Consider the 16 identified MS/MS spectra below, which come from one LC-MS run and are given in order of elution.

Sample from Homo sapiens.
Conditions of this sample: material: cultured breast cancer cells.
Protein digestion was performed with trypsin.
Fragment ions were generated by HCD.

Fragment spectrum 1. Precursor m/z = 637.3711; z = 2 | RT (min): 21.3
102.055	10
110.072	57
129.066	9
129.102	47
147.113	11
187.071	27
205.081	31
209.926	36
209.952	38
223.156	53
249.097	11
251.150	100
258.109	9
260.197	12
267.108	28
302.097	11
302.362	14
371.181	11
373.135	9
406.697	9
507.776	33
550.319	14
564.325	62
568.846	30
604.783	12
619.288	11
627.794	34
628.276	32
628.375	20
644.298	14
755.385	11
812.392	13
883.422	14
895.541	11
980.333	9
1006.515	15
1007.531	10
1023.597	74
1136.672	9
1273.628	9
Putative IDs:
1) HLQEKHQLLK - almost certain
Modifications: none
Cleavages seen: 5 of 9
Taxon: Homo sapiens
Fragment ions: immonium E (102.055), immonium H (110.072), y1-H2O (129.102), y1 (147.113), a2 (223.156), b2 (251.150), internal QE (258.109), y2 (260.197), b8^2 (507.776), b9^2 (564.325), y9^2 (568.846), prec-H2O^2 (628.375), b6-H2O (755.385), y7 (895.541), y8 (1023.597), y9 (1136.672)

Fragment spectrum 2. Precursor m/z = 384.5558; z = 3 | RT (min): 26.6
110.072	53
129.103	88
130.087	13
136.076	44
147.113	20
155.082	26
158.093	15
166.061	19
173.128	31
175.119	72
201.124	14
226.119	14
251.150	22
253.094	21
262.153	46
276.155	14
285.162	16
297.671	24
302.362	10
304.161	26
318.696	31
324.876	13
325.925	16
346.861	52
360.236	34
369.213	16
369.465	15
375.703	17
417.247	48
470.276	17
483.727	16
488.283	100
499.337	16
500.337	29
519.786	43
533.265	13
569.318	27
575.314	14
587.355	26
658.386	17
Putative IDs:
1) IHDKAVALER - almost certain
Modifications: none
Cleavages seen: 8 of 9
Taxon: Homo sapiens
Fragment ions: immonium H (110.072), y1-NH3 (158.093), y1 (175.119), b2 (251.150), y2 (304.161), y9^3 (346.861), y3 (417.247), y4-H2O (470.276), y4 (488.283), y9^2 (519.786), y5 (587.355), y6 (658.386)

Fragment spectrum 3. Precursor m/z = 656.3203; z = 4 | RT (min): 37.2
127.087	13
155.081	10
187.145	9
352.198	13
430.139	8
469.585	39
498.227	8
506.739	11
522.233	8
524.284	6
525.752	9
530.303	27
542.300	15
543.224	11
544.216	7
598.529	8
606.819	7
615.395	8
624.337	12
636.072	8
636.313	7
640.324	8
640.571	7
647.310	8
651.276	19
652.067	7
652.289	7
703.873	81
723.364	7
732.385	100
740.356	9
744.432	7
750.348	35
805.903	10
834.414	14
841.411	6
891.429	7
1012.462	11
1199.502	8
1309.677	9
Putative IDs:
1) TIHTASETNGM[+15.9949]GPPEGGPQEAQLRK - almost certain
Modifications: oxidation on M11
Cleavages seen: 13 of 24
Taxon: Homo sapiens
Fragment ions: internal GP-CO (127.087), internal GP (155.081), a2 (187.145), b3 (352.198), y13^3 (469.585), b10-NH3^2 (498.227), b10^2 (506.739), b5 (524.284), y10^2 (542.300), y11^2 (606.819), y5 (615.395), prec-CH4SO^4 (640.324), prec-CH4SO^4 M+1 (640.571), prec-NH3^4 (652.067), y13^2 (703.873), y14^2 (732.385), b7 (740.356), y6 (744.432), y15^2 (805.903), y16^2 (834.414), b8 (841.411), y17^2 (891.429), b10 (1012.462), b12-NH3 (1199.502), y12 (1309.677)

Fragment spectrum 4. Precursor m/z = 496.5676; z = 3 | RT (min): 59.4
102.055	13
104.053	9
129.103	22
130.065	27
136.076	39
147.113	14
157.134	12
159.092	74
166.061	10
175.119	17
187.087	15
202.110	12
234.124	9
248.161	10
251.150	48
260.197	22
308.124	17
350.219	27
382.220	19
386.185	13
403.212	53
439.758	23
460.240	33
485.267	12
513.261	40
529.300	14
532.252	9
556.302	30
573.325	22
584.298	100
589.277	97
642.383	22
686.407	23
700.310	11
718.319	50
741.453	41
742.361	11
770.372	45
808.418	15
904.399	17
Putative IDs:
1) RGPAMAWEGEPMR - almost certain
Modifications: none
Cleavages seen: 8 of 12
Taxon: Homo sapiens
Fragment ions: immonium E (102.055), immonium M (104.053), immonium W (159.092), y1 (175.119), y3^2 (202.110), b4 (382.220), y3-NH3 (386.185), y3 (403.212), a5 (485.267), b5 (513.261), y4 (532.252), a6 (556.302), b6 (584.298), y5 (589.277), y6-H2O (700.310), y6 (718.319), b7 (770.372), y7 (904.399)

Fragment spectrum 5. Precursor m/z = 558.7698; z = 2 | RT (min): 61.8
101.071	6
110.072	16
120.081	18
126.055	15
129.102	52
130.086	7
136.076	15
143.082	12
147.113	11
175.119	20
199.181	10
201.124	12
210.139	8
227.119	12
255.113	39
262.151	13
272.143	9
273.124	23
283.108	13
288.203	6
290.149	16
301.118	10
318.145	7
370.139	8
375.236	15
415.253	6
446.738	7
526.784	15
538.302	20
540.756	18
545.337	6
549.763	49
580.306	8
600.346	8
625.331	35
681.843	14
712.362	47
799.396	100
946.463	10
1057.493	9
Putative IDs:
1) [+42.0106]-QFSSSYLSR - almost certain
Modifications: acetylation on the N-terminus
Cleavages seen: 8 of 8
Taxon: Homo sapiens
Fragment ions: immonium Q (101.071), immonium F (120.081), immonium Y (136.076), a1 (143.082), y1 (175.119), internal LS (201.124), y2 (262.151), a2 (290.149), b2-NH3 (301.118), b2 (318.145), y3 (375.236), y4 (538.302), prec-H2O^2 (549.763), y5 (625.331), y6 (712.362), y7 (799.396), y8 (946.463)

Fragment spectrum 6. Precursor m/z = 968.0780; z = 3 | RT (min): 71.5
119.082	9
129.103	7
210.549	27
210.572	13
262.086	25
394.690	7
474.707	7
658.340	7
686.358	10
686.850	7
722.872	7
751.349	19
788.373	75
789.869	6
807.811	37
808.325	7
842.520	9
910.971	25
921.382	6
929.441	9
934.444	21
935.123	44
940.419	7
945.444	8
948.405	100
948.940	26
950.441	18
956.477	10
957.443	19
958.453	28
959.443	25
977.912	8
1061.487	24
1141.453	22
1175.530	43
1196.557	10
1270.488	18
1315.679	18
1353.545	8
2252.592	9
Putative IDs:
1) TC[+57.0215]PDGHC[+57.0215]DVVETQDINIC[+57.0215]PQDC[+57.0215]LR - highly likely
Modifications: carbamidomethylation on C2, carbamidomethylation on C7, carbamidomethylation on C18 and carbamidomethylation on C22
Cleavages seen: 8 of 23
Taxon: Homo sapiens
Fragment ions: b2 (262.086), y6^2 (394.690), y7^2 (474.707), y6 (788.373), b14^2 (807.811), b16^2 (921.382), y7 (948.405), b17^2 (977.912), y8 (1061.487), b10 (1141.453), y9 (1175.530), b11 (1270.488)

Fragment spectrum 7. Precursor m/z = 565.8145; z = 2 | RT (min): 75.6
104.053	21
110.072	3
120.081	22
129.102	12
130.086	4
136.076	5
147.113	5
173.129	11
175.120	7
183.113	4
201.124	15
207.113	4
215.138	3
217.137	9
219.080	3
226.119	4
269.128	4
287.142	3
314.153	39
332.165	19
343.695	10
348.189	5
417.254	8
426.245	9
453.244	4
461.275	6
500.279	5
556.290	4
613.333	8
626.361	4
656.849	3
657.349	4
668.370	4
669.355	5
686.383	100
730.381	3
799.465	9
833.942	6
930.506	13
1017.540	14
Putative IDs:
1) ISMIPQLNSK - almost certain
Modifications: none
Cleavages seen: 7 of 9
Taxon: Homo sapiens
Fragment ions: immonium M (104.053), y1-H2O (129.102), y1-NH3 (130.086), y1 (147.113), a2 (173.129), b2-H2O (183.113), b2 (201.124), internal SM (219.080), internal PQ (226.119), b3-H2O (314.153), b3 (332.165), y6^2 (343.695), y3 (348.189), internal PQLN (453.244), y4 (461.275), y6-H2O (668.370), y6-NH3 (669.355), y6 (686.383), y7 (799.465), y8 (930.506), y9 (1017.540)

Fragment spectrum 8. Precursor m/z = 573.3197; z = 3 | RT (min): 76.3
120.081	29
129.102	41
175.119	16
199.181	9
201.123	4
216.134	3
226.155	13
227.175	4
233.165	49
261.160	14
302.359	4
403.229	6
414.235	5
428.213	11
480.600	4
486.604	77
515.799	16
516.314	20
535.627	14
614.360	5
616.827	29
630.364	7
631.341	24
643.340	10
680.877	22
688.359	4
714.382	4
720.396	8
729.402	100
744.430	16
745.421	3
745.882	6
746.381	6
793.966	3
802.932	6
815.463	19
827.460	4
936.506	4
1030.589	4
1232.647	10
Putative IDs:
1) LFPKSDSKALDLLDR - almost certain
Modifications: none
Cleavages seen: 11 of 14
Taxon: Homo sapiens
Fragment ions: immonium F (120.081), y1 (175.119), internal LL-CO (199.181), internal KS (216.134), internal PK (226.155), internal LL (227.175), a2 (233.165), b2 (261.160), y3 (403.229), internal PKSD (428.213), y13^3 (486.604), y9^2 (515.799), y4 (516.314), y14^3 (535.627), y11^2 (616.827), y5 (631.341), internal PKSDSK (643.340), y12^2 (680.877), b6 (688.359), y13-H2O^2 (720.396), y13^2 (729.402), y6 (744.430), y14^2 (802.932), y7 (815.463), y9 (1030.589), y11 (1232.647)

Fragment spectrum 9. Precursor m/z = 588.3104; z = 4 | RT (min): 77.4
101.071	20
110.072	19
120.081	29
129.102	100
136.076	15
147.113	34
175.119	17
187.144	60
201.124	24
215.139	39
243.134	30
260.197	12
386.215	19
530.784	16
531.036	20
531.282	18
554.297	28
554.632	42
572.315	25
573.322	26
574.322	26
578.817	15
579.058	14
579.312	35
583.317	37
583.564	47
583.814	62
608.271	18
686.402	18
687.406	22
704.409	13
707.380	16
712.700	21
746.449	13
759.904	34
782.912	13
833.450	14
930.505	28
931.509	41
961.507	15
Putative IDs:
1) TLKPGTM[+15.9949]SPEAFLQEAQVMKK - highly likely
Modifications: oxidation on M7
Cleavages seen: 6 of 20
Taxon: Homo sapiens
Fragment ions: immonium Q (101.071), immonium F (120.081), y1-H2O (129.102), y1 (147.113), a2 (187.144), b2 (215.139), prec-H2O^4 (583.814), y6 (704.409), y19^3 (712.700), y13^2 (759.904), y7 (833.450), y8 (961.507)

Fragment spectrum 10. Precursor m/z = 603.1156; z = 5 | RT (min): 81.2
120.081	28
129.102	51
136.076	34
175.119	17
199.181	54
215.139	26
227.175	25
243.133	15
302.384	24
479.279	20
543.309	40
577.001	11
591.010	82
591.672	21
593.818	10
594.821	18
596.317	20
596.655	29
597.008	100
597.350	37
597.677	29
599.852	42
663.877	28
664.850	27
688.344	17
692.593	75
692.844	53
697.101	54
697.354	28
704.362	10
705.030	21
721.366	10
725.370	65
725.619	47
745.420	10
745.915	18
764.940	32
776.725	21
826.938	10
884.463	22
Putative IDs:
1) ILENSKSQTDKDYYQLQAILEAERR - highly likely
Modifications: none
Cleavages seen: 9 of 24
Taxon: Homo sapiens
Fragment ions: immonium Y (136.076), y1 (175.119), a2 (199.181), b2 (227.175), y8^2 (479.279), y9^2 (543.309), y10^2 (599.852), y11^2 (663.877), y12^2 (745.420), y12^2 M+1 (745.915), y13^2 (826.938), y14^2 (884.463)

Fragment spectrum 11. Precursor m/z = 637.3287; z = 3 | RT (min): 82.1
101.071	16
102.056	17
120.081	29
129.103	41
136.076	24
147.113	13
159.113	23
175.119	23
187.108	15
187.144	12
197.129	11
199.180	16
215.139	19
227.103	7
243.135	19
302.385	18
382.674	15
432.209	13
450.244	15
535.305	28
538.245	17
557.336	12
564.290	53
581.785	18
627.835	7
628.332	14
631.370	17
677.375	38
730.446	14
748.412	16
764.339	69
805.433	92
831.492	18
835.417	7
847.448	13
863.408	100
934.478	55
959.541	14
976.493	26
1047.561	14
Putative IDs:
1) RYM[+15.9949]APEVLEGAINFQR - highly likely
Modifications: oxidation on M3
Cleavages seen: 10 of 15
Fragment ions: immonium Q (101.071), immonium E (102.056), immonium F (120.081), immonium Y (136.076), y1 (175.119), internal LE-CO (215.139), internal PE (227.103), internal LE (243.135), b6^2 (382.674), b7^2 (432.209), y3 (450.244), b4 (538.245), y4 (564.290), b10^2 (581.785), y5 (677.375), y6 (748.412), b6 (764.339), y7 (805.433), a7 (835.417), b7 (863.408), y8 (934.478), b8 (976.493), y9 (1047.561)

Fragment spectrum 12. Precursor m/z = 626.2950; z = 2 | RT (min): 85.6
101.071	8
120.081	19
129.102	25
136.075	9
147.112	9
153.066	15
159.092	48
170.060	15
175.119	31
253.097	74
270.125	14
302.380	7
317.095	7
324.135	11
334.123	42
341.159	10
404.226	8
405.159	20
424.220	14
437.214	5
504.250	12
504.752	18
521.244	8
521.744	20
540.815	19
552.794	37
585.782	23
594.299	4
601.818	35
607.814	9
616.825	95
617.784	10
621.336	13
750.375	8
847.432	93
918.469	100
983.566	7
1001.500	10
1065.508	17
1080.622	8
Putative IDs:
1) WM[+15.9949]APEALFDR - almost certain
Modifications: oxidation on M2
Cleavages seen: 7 of 9
Fragment ions: immonium F (120.081), immonium W (159.092), y1 (175.119), b2-CH4SO (270.125), b2 (334.123), b3-CH4SO (341.159), b3 (405.159), y7^2 (424.220), y3 (437.214), prec-CH4SO^2 (594.299), prec-NH3^2 (617.784), y5 (621.336), y6 (750.375), y7 (847.432), y8 (918.469), y9-CH4SO (1001.500), y9 (1065.508)

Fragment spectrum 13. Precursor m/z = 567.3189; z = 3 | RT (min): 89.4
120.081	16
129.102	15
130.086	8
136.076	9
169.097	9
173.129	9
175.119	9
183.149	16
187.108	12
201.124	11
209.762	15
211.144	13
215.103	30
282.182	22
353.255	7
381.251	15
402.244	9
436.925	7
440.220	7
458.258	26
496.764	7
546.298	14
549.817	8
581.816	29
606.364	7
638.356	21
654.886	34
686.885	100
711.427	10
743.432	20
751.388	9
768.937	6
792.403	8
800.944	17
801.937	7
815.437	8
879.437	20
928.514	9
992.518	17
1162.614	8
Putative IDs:
1) VDLPLAVLSKM[+15.9949]DINR - almost certain
Modifications: oxidation on M11
Cleavages seen: 11 of 14
Taxon: Homo sapiens
Fragment ions: internal LS-CO (173.129), y1 (175.119), internal LP-CO (183.149), a2 (187.108), internal LS (201.124), internal LP (211.144), b2 (215.103), internal PLA (282.182), internal PLAV (381.251), y3 (402.244), y7^2 (440.220), y12^3 (458.258), y8^2 (496.764), y9^2 (546.298), y10-CH4SO^2 (549.817), y10^2 (581.816), y11^2 (638.356), y12-CH4SO^2 (654.886), y12^2 (686.885), y13-CH4SO^2 (711.427), y13^2 (743.432), y14-CH4SO^2 (768.937), y6 (792.403), y14^2 (800.944), y7-CH4SO (815.437), y7 (879.437), y8 (992.518), y10 (1162.614)

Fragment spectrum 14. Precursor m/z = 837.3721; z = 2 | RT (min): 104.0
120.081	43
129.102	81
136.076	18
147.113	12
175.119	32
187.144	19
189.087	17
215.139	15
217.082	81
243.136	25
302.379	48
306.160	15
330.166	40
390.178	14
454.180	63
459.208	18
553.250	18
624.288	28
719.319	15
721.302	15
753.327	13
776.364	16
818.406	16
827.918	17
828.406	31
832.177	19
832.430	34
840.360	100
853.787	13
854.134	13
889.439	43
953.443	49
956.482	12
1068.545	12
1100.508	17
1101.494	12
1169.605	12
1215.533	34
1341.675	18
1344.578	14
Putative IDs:
1) SELEDFLSEAVC[+57.0215]M[+15.9949]K - almost certain
Modifications: carbamidomethylation on C12 and oxidation on M13
Cleavages seen: 11 of 13
Taxon: Homo sapiens
Fragment ions: immonium F (120.081), y1-H2O (129.102), y1 (147.113), a2 (189.087), internal EL-CO (215.139), b2 (217.082), internal EL (243.136), b3 (330.166), y3-CH4SO (390.178), y3 (454.180), b4 (459.208), y4 (553.250), y5 (624.288), b6 (721.302), y6 (753.327), y7-CH4SO (776.364), y7 (840.360), y8-CH4SO (889.439), y8 (953.443), y9 (1100.508), y10 (1215.533), y11 (1344.578)

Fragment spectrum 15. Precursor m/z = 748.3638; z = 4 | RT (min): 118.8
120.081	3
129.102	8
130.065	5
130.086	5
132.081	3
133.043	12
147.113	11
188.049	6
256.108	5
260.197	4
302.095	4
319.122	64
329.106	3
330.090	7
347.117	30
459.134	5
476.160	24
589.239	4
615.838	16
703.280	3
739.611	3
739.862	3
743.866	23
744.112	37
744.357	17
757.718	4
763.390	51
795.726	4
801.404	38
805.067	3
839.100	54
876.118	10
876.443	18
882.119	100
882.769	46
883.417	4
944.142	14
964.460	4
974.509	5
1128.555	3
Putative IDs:
1) C[+57.0215]WELNPQDRPSFTELREDLENTLK - highly likely
Modifications: carbamidomethylation on C1
Cleavages seen: 9 of 23
Taxon: Homo sapiens
Fragment ions: immonium F (120.081), y1-H2O (129.102), y1-NH3 (130.086), a1 (133.043), y1 (147.113), y2 (260.197), a2 (319.122), b2-H2O (329.106), b2 (347.117), b3 (476.160), b4 (589.239), y10^2 (615.838), b5 (703.280), prec-H2O^4 (743.866), prec-NH3^4 (744.112), prec-NH3^4 M+1 (744.357), y19^3 (763.390), y20^3 (801.404), y21^3 (839.100), y22^3 (882.119), y23^3 (944.142), y16^2 (974.509)

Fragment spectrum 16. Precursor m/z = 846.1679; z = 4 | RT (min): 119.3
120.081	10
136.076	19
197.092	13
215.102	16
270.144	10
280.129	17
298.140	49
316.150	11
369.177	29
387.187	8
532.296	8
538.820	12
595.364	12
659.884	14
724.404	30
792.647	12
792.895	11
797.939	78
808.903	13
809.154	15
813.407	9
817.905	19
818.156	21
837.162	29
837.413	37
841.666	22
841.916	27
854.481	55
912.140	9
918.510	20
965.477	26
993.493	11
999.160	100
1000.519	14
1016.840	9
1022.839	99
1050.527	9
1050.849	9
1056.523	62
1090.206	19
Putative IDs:
1) [+42.0106]-ATTATC[+57.0215]TRFTDDYQLFEELGKGAFSVVRR - highly likely
Modifications: acetylation on the N-terminus and carbamidomethylation on C6
Cleavages seen: 13 of 28
Taxon: Homo sapiens
Fragment ions: immonium F (120.081), immonium Y (136.076), b2-H2O (197.092), b2 (215.102), b3-H2O (298.140), b3 (316.150), b4-H2O (369.177), b4 (387.187), y14^3 (532.296), y10^2 (538.820), y11^2 (595.364), y12^2 (659.884), y13^2 (724.404), y27^4 (792.647), y27^4 M+1 (792.895), y14^2 (797.939), y28^4 (817.905), y28^4 M+1 (818.156), prec-H2O^4 (841.666), prec-NH3^4 (841.916), y15^2 (854.481), y23^3 (912.140), y16^2 (918.510), y24^3 (965.477), y25^3 (999.160), y26^3 (1022.839), y27^3 (1056.523), y28^3 (1090.206)